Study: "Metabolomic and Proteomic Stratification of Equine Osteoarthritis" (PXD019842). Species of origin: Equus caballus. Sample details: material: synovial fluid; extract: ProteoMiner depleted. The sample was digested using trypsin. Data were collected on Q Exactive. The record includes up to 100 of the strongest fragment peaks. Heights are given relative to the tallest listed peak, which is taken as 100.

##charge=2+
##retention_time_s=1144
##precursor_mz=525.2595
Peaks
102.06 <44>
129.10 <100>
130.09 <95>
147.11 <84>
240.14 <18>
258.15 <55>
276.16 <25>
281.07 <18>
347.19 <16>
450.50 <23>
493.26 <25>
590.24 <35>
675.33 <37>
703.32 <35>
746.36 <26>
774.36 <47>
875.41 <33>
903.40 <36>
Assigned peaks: 147.11 [y1 +K] | 276.16 [y2 +E] | 347.19 [y3 +A] | 590.24 [b4] | 703.32 [b5 +L] | 774.36 [b6 +A] | 903.40 [b7 +E] | 129.10 [y1-H2O] | 130.09 [y1-NH3] | 258.15 [y2-H2O] | 675.33 [a5] | 746.36 [a6] | 875.41 [a7] | 102.06 [imm. E]
Sequences that fit:
1. (+57.02)-DRC(+57.02)TLAEK (70%)